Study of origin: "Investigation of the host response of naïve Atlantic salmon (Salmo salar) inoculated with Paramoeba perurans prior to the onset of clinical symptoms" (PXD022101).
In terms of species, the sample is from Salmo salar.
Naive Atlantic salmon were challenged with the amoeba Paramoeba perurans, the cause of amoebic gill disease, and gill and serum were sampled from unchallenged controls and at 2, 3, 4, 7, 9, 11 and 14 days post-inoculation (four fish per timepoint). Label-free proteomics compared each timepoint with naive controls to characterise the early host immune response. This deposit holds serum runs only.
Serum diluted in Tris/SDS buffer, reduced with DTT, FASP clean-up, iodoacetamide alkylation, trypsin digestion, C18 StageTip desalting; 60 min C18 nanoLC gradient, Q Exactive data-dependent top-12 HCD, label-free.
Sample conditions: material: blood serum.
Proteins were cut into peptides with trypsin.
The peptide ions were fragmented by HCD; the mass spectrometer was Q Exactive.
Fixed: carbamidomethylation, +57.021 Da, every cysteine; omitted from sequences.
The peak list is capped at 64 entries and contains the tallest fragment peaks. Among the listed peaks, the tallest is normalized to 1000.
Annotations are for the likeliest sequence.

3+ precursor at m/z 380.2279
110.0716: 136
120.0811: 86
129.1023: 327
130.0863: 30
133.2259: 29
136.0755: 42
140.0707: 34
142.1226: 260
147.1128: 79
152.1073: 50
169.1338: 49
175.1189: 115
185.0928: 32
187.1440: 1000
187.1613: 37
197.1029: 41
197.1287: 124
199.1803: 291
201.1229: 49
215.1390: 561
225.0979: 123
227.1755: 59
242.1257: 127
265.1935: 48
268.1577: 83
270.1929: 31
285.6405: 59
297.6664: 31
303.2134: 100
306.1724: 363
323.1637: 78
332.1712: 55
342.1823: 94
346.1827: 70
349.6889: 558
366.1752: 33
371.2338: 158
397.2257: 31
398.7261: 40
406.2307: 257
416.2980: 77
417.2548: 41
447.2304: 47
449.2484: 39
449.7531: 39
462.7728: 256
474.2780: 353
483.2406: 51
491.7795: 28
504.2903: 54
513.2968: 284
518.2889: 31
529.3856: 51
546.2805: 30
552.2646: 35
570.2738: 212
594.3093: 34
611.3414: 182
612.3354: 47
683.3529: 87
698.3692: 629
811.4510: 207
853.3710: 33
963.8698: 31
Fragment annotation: immonium H = 110.0716 | y1-H2O = 129.1023 | y1-NH3 = 130.0863 | y1 = 147.1128 | a2 = 187.1440 | internal SH-CO = 197.1029 | b2-H2O = 197.1287 | internal LI-CO = 199.1803 | internal IS = 201.1229 | b2 = 215.1390 | internal SH = 225.0979 | internal LI = 227.1755 | y2 = 303.2134 | y5++ = 306.1724 | y6++ = 349.6889 | y7-H2O++ = 397.2257 | y7++ = 406.2307 | y3 = 417.2548 | y8++ = 462.7728 | y4 = 474.2780 | y9-H2O++ = 504.2903 | y9++ = 513.2968 | y5-NH3 = 594.3093 | y5 = 611.3414 | y6 = 698.3692 | y7 = 811.4510
Plausible peptides:
1) ITLISHGNRK (secure)
PTMs: none
Chemical formula: C49H87N17O14
Precursor error: +0.0 ppm
Intensity explained: 71%
Order not shown by the fragments: none